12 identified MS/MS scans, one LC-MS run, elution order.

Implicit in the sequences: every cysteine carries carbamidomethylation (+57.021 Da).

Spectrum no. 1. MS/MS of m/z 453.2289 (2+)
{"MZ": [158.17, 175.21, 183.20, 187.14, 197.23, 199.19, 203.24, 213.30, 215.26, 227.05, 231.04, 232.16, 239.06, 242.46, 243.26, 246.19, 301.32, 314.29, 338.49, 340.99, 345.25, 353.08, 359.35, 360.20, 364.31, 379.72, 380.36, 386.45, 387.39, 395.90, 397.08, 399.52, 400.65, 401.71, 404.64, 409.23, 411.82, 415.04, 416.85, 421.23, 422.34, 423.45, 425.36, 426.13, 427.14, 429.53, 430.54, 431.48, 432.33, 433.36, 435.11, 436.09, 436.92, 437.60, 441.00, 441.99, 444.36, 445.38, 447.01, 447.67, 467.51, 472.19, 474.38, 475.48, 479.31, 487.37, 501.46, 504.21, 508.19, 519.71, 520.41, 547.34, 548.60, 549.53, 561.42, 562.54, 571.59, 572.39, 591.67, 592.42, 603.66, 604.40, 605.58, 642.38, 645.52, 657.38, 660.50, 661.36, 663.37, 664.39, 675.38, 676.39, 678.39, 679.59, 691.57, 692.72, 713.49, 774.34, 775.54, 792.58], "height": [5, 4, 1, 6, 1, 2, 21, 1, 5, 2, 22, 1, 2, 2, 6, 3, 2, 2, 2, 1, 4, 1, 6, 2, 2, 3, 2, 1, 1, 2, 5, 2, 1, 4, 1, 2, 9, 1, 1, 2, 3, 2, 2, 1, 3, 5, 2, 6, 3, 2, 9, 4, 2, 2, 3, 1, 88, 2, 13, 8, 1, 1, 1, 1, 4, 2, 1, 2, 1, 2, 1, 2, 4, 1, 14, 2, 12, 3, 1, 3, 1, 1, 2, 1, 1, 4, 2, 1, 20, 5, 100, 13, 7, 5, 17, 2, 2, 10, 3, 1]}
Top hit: MVNSDLAR (prob. 0.99)
Ion assignments: 175.21 is y1 +R, 246.19 is y2 +A, 359.35 is y3 +L, 561.42 is y5 +SD, 675.38 is y6 +N, 774.34 is y7 +V, 231.04 is b2 +MV, 345.25 is b3 +N, 158.17 is y1-17, 657.38 is y6-18, 203.24 is a2, 444.36 is precursor-18^2, 360.20 is y3 13C, 562.54 is y5 13C, 676.39 is y6 13C, 775.54 is y7 13C

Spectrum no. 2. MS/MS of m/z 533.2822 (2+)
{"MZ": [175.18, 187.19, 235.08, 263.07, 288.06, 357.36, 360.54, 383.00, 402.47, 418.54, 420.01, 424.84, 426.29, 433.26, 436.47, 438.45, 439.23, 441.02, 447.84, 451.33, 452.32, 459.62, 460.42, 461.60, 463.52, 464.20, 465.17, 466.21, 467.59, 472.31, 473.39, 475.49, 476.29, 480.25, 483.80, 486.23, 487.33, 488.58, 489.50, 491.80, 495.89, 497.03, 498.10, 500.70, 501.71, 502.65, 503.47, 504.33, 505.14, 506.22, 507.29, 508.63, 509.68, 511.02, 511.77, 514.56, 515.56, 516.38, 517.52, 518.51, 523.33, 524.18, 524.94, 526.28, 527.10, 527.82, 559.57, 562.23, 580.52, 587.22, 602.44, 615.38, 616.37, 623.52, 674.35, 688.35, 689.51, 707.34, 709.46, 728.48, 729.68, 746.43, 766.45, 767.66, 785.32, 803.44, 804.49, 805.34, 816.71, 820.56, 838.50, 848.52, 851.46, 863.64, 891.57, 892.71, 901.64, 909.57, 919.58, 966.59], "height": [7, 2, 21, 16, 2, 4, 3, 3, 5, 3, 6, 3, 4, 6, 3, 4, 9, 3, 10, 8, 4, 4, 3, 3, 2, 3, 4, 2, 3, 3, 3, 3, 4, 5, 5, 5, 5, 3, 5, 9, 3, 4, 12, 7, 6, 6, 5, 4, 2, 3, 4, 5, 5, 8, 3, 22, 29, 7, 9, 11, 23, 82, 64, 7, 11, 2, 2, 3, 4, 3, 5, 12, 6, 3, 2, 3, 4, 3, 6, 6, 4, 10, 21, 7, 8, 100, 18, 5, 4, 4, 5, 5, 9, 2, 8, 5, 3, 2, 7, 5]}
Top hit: VYGGSIENVK (prob. 0.99)
Ion assignments: 602.44 is y5, 746.43 is y7 +GS, 803.44 is y8 +G, 966.59 is y9 +Y, 263.07 is b2 +VY, 464.20 is b5 +GGS, 919.58 is b9, 785.32 is y8-18, 688.35 is b7-18, 235.08 is a2, 524.18 is precursor-18^2, 804.49 is y8 13C

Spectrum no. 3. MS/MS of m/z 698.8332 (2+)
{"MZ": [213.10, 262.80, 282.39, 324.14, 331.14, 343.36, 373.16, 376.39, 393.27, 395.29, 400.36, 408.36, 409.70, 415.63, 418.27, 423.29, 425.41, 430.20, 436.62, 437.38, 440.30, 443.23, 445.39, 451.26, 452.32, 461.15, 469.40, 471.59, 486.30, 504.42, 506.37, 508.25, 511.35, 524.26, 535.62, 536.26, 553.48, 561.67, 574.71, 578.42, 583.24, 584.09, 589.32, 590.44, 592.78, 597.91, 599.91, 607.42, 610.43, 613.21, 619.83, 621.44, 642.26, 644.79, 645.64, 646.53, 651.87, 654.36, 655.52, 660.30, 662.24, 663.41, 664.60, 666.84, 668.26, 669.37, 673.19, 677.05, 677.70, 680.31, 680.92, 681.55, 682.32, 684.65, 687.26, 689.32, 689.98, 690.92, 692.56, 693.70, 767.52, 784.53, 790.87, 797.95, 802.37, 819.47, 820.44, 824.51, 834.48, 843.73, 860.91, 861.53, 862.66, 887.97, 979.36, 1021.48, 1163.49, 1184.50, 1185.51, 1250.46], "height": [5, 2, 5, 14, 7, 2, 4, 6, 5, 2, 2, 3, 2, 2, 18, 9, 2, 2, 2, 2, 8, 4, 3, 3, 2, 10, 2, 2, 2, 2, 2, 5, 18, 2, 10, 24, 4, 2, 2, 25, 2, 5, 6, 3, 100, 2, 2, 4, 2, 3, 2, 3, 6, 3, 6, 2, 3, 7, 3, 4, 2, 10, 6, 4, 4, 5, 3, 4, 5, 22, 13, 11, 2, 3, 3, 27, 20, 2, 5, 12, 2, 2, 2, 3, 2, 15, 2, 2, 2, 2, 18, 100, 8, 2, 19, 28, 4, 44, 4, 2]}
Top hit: IVYCPSVCPSSK (prob. 0.99)
Ion assignments: 418.27 is y4, 578.42 is y5 +C, 861.53 is y8 +PSV, 1021.48 is y9 +C, 511.35 is y9^2, 1184.50 is y10 +Y, 592.78 is y10^2, 213.10 is b2 +IV, 376.39 is b3 +Y, 536.26 is b4 +C, 819.47 is b7 +PSV, 979.36 is b8 +C, 1163.49 is b10 +PS, 660.30 is y6-17, 508.25 is a4, 689.98 is precursor-18^2, 820.44 is b7 13C, 862.66 is y8 13C, 1185.51 is y10 13C

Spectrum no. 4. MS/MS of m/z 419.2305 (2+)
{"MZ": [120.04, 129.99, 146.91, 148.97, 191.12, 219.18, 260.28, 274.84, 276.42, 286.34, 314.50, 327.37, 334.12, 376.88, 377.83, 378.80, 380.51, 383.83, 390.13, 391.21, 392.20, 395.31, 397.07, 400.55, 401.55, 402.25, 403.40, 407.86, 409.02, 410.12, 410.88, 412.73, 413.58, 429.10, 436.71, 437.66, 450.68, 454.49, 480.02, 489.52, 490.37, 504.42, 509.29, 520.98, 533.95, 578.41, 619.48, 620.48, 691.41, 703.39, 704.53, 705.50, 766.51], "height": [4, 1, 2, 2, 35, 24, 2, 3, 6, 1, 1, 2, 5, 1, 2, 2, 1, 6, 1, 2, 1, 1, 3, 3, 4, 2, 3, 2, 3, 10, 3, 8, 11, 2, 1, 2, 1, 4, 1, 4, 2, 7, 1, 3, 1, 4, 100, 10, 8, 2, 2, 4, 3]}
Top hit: AFDLMLK (prob. 0.99)
Ion assignments: 260.28 is y2 +LK, 504.42 is y4 +LM, 619.48 is y5 +D, 766.51 is y6 +F, 383.83 is y6^2, 219.18 is b2 +AF, 334.12 is b3 +D, 578.41 is b5 +LM, 691.41 is b6 +L, 191.12 is a2, 410.12 is precursor-18^2, 120.04 is immonium F, 620.48 is y5 13C

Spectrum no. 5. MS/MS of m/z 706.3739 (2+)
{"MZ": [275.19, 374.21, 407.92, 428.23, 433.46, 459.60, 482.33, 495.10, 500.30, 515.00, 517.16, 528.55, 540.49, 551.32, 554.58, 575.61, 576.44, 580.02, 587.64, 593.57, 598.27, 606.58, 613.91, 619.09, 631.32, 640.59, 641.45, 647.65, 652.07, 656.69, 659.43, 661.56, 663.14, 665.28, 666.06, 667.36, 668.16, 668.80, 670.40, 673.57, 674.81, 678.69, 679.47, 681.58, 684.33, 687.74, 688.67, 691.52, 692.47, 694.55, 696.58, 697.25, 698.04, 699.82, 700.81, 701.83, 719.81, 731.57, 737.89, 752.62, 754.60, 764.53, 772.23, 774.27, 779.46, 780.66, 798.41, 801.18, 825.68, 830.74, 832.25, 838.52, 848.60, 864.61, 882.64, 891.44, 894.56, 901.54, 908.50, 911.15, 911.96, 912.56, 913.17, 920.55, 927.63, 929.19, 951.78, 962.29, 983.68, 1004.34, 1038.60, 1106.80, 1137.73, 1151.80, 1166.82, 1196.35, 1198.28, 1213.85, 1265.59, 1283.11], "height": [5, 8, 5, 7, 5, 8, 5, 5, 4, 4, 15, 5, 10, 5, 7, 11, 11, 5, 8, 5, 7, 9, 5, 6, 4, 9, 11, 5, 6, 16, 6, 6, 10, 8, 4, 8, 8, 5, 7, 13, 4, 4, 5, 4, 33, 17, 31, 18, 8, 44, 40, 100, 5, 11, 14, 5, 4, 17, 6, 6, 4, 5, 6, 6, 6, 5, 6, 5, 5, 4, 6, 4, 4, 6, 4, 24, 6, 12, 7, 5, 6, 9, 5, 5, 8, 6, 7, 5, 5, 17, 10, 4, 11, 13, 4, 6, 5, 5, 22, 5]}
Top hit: FLFICGSNVVQK (prob. 0.99)
Ion assignments: 275.19 is y2 +QK, 374.21 is y3 +V, 587.64 is y5 +NV, 731.57 is y7 +GS, 891.44 is y8 +C, 1151.80 is y10 +FI, 1038.60 is b9, 1137.73 is b10 +V, 1265.59 is b11 +Q, 697.25 is precursor-18^2

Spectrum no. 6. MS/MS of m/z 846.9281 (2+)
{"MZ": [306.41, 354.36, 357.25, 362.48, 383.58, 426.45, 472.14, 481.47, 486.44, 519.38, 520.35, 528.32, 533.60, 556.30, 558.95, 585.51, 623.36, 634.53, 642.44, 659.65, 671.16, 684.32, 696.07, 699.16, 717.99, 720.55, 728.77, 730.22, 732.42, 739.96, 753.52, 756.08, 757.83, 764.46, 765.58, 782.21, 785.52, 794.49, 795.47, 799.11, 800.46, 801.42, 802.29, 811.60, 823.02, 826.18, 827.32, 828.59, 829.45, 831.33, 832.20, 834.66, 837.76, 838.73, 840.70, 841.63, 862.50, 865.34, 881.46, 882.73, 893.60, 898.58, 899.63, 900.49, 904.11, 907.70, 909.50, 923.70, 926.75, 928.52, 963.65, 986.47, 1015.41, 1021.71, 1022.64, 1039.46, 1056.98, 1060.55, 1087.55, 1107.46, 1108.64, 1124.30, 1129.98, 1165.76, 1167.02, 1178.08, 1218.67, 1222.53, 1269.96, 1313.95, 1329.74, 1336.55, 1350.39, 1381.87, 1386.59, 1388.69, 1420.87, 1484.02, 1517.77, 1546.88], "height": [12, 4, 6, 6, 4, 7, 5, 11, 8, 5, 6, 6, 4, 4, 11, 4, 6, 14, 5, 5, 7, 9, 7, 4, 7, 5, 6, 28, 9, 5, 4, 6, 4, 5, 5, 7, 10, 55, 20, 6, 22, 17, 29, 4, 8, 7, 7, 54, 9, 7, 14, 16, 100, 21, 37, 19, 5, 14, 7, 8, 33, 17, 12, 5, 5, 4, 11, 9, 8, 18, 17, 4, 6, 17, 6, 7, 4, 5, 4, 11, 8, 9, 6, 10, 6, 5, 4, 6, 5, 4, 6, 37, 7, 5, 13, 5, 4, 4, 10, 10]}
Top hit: DLEAVGSQYPFEPLK (prob. 0.99)
Ion assignments: 357.25 is y3 +PLK, 486.44 is y4 +E, 893.60 is y7 +YPF, 1021.71 is y8 +Q, 1165.76 is y10 +GS, 528.32 is b5, 585.51 is b6 +G, 800.46 is b8 +SQ, 963.65 is b9 +Y, 1060.55 is b10 +P, 1336.55 is b12 +FE, 1546.88 is b14 +PL, 837.76 is precursor-18^2, 1022.64 is y8 13C

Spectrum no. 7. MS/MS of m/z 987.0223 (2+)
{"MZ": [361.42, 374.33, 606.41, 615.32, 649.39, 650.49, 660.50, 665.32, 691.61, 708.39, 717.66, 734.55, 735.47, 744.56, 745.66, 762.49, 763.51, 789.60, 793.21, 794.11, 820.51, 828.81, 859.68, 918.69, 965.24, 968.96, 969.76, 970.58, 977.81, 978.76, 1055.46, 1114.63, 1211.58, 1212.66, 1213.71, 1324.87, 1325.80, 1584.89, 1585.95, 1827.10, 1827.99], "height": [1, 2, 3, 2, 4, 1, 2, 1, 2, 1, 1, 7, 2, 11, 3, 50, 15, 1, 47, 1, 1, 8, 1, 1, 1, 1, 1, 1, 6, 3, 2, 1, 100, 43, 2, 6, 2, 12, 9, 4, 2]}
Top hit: LGFAPYLPPVEEGANSALK (prob. 0.99)
Ion assignments: 660.50 is y7, 1211.58 is y12, 606.41 is y12^2, 1324.87 is y13 +L, 1584.89 is y15 +PY, 793.21 is y15^2, 828.81 is y16^2 +A, 649.39 is b6, 762.49 is b7 +L, 1827.10 is b18, 734.55 is a7, 744.56 is b7-18 or y14^2, 650.49 is b6 13C, 763.51 is b7 13C, 1212.66 is y12 13C, 1325.80 is y13 13C, 1585.95 is y15 13C, 1827.99 is b18 13C

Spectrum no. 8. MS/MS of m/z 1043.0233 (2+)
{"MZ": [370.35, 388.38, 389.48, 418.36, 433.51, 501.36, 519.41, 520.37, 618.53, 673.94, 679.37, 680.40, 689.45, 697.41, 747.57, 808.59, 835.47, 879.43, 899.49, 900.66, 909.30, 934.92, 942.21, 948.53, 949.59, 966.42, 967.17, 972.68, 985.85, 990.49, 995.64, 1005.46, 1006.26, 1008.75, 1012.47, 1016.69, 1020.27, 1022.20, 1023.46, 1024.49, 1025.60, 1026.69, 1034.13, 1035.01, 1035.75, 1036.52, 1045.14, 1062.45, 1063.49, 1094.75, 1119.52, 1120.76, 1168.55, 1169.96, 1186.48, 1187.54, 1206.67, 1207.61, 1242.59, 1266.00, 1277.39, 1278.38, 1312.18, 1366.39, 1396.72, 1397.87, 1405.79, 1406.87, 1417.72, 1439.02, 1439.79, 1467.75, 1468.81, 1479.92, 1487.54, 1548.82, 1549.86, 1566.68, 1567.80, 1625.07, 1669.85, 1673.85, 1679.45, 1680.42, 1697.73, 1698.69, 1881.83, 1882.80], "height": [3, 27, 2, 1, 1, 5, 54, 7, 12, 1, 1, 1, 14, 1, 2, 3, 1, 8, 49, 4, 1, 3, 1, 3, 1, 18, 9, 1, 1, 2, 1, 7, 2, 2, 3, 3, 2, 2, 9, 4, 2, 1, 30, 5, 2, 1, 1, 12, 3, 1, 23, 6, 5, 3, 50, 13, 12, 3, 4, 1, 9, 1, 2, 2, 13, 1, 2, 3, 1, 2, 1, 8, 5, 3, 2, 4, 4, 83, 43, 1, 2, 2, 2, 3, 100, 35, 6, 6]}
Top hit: AFLEFAEASGYPIAVMPSGK (prob. 0.99)
Ion assignments: 388.38 is y4, 519.41 is y5 +M, 618.53 is y6 +V, 689.45 is y7 +A, 899.49 is y9 +PI, 1062.45 is y10 +Y, 1119.52 is y11 +G, 1206.67 is y12 +S, 1277.39 is y13 +A, 1406.87 is y14 +E, 808.59 is b7, 879.43 is b8 +A, 966.42 is b9 +S, 1023.46 is b10 +G, 1186.48 is b11 +Y, 1396.72 is b13 +PI, 1467.75 is b14 +A, 1566.68 is b15 +V, 1697.73 is b16 +M, 1881.83 is b18 +PS, 370.35 is y4-18, 501.36 is y5-18, 948.53 is b9-18, 1005.46 is b10-18, 1168.55 is b11-18, 1548.82 is b15-18, 1034.13 is precursor-18^2, 389.48 is y4 13C, 520.37 is y5 13C, 900.66 is y9 13C, 949.59 is b9-18 13C, 1006.26 is b10-18 13C, 1024.49 is b10 13C, 1063.49 is y10 13C, 1187.54 is b11 13C, 1207.61 is y12 13C, 1278.38 is y13 13C, 1397.87 is b13 13C, 1468.81 is b14 13C, 1567.80 is b15 13C, 1698.69 is b16 13C, 1882.80 is b18 13C

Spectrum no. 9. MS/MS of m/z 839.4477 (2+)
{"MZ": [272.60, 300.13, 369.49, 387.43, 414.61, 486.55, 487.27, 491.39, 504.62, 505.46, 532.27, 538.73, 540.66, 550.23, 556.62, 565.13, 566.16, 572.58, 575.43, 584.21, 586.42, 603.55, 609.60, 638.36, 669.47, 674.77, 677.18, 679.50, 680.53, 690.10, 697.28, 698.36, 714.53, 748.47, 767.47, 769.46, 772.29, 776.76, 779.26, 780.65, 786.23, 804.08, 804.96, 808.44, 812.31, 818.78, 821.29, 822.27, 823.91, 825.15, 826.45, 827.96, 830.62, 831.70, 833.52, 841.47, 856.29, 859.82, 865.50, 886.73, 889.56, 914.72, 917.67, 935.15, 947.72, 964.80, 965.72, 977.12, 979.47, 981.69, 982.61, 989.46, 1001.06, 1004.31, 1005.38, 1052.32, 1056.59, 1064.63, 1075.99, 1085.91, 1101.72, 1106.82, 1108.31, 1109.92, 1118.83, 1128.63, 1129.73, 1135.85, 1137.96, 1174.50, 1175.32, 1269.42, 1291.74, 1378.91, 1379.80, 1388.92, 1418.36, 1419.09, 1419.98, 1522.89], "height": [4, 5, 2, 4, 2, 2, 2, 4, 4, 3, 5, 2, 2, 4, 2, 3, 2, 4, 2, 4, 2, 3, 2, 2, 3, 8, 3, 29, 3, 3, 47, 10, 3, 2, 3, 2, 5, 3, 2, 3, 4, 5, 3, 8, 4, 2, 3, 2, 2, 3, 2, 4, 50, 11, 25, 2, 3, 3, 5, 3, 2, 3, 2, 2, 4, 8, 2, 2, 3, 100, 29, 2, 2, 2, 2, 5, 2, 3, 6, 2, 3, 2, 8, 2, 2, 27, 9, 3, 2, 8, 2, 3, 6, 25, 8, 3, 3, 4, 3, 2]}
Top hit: WLSYFPPLAVEDLK (prob. 0.99)
Ion assignments: 603.55 is y5, 981.69 is y9, 1128.63 is y10 +F, 1291.74 is y11 +Y, 1378.91 is y12 +S, 300.13 is b2 +WL, 387.43 is b3 +S, 550.23 is b4 +Y, 697.28 is b5 +F, 1174.50 is b10, 586.42 is y5-17, 532.27 is b4-18, 679.50 is b5-18, 669.47 is a5, 830.62 is precursor-18^2, 680.53 is b5-18 13C, 698.36 is b5 13C, 982.61 is y9 13C, 1129.73 is y10 13C, 1175.32 is b10 13C, 1379.80 is y12 13C

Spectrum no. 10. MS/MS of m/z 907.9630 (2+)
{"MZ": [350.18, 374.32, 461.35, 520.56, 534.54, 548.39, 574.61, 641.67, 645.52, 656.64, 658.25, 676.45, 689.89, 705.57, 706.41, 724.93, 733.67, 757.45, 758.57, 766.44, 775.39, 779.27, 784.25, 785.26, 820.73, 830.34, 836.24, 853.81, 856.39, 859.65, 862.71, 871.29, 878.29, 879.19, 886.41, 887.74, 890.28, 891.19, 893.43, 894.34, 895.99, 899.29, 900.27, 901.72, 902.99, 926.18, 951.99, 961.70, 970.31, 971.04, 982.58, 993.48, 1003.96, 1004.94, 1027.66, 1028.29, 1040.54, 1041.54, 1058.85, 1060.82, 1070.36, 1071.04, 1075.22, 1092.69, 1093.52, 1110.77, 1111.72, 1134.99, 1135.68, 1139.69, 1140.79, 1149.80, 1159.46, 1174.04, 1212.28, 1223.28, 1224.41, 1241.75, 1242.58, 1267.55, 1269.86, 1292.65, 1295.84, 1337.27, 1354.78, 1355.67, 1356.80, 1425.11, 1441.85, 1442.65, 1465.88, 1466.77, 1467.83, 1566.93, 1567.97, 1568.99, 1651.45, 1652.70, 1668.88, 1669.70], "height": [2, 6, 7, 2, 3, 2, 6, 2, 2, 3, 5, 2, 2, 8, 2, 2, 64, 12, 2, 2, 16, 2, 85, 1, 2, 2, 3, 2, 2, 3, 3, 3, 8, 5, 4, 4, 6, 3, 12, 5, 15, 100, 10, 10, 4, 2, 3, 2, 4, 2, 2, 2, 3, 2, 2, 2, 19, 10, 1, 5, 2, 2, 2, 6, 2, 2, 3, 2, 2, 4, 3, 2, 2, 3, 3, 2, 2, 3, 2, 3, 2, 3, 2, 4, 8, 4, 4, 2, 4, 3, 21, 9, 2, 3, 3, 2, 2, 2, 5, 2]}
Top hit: TFTPTQVFGMMLSNLK (prob. 0.99)
Ion assignments: 374.32 is y3 +NLK, 461.35 is y4 +S, 574.61 is y5 +L, 705.57 is y6 +M, 893.43 is y8 +GM, 1040.54 is y9 +F, 1139.69 is y10 +V, 1465.88 is y13 +PTQ, 733.67 is y13^2, 1566.93 is y14 +T, 784.25 is y14^2, 350.18 is b3 +TFT, 775.39 is b7, 1241.75 is b11, 1354.78 is b12 +L, 1441.85 is b13 +S, 1668.88 is b15 +NL, 658.25 is b6-18, 757.45 is b7-18, 1092.69 is b10-18, 899.29 is precursor-18^2, 706.41 is y6 13C, 894.34 is y8 13C, 1041.54 is y9 13C, 1140.79 is y10 13C, 1242.58 is b11 13C, 1355.67 is b12 13C, 1442.65 is b13 13C, 1466.77 is y13 13C, 1567.97 is y14 13C, 1669.70 is b15 13C

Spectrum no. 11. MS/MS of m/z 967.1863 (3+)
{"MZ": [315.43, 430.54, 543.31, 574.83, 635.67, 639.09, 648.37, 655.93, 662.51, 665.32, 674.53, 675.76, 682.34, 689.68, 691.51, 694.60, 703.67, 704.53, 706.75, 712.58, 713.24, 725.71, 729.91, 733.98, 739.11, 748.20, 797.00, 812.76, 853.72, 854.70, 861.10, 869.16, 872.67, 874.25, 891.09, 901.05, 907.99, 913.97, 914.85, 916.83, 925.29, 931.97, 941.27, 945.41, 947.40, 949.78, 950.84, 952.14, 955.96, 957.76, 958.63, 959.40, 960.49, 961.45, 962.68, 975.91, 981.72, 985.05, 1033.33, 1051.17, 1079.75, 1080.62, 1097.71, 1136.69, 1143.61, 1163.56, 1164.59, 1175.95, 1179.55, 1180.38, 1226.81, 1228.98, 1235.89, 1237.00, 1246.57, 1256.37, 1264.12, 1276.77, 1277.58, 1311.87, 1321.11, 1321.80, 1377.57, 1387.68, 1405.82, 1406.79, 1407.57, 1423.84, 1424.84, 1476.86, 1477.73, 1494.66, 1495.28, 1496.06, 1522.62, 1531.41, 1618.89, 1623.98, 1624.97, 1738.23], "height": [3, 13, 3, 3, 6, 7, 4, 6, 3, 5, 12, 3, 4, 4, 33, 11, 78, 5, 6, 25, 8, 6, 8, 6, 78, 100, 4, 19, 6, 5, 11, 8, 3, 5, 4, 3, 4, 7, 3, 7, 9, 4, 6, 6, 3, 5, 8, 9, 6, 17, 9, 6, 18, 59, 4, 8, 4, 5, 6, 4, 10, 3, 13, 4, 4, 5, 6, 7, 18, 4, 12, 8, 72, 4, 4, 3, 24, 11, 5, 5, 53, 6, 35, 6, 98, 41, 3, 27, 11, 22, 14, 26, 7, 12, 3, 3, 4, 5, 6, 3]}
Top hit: LTALHGSIEQLLFAPEQTDEYIGLLK (prob. 0.99)
Ion assignments: 430.54 is y4, 543.31 is y5 +I, 950.84 is y8 +DEY, 1405.82 is y12, 1476.86 is y13 +A, 739.11 is y13^2, 1623.98 is y14 +F, 812.76 is y14^2, 869.16 is y15^2 +L, 1163.56 is b11, 1276.77 is b12 +L, 1423.84 is b13 +F, 712.58 is b13^2, 1494.66 is b14 +A, 748.20 is b14^2, 861.10 is b16^2 +PE, 925.29 is b17^2 +Q, 1097.71 is b20^2 +TDE, 1235.89 is b22^2 +YI, 1264.12 is b23^2 +G, 1321.11 is b24^2 +L, 1377.57 is b25^2 +L, 1387.68 is y12-18, 729.91 is y13-18^2, 662.51 is b7-18, 1226.81 is b22-18^2, 703.67 is y12^2 or b13-18^2, 1179.55 is y10 or b21^2, 961.45 is precursor-18^3, 1277.58 is b12 13C, 1406.79 is y12 13C, 1424.84 is b13 13C, 1477.73 is y13 13C, 1624.97 is y14 13C

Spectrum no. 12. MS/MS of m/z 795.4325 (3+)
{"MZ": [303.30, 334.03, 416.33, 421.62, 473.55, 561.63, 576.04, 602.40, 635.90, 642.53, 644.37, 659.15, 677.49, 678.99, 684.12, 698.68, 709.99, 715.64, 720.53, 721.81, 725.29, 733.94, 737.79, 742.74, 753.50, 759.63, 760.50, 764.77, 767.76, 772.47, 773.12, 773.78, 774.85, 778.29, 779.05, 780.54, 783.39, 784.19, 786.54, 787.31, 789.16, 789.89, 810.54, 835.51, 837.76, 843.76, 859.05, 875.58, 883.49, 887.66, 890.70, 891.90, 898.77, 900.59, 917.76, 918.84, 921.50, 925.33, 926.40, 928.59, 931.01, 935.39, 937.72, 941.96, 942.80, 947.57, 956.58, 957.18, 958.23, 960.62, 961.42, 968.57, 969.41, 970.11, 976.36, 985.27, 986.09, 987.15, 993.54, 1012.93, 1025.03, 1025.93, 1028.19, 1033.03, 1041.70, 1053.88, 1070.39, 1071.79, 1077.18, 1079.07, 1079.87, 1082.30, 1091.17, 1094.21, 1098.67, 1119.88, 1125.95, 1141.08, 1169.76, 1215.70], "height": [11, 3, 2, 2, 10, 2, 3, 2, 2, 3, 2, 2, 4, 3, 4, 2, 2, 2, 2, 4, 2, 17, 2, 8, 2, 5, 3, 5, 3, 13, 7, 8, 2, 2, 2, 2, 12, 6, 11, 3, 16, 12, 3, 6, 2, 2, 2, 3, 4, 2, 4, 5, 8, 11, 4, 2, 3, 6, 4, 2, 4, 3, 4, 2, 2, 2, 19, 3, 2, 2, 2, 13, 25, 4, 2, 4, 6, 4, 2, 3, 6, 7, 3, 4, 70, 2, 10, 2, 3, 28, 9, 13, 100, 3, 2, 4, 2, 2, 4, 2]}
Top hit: NIWANDLAASLTTLQGLEGIVGK (prob. 0.99)
Ion assignments: 303.30 is y3 +VGK, 473.55 is y5 +GI, 602.40 is y6 +E, 772.47 is y8 +GL, 900.59 is y9 +Q, 1215.70 is y12 +TTL, 1079.07 is y21^2, 969.41 is b9, 1169.76 is b11 +SL, 956.58 is b18^2, 1041.70 is b20^2 +GI, 1091.17 is b21^2 +V, 1070.39 is y21-18^2, 733.94 is b14-18^2, 1082.30 is b21-18^2, 789.89 is precursor-18^3

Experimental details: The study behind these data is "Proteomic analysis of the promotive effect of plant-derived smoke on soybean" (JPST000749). Conditions of this sample: organism: Glycine max (soybean). The proteins had been digested by trypsin. Acquisition instrument: LTQ Orbitrap. Low-resolution MS/MS; allow 0.5 m/z on fragment masses.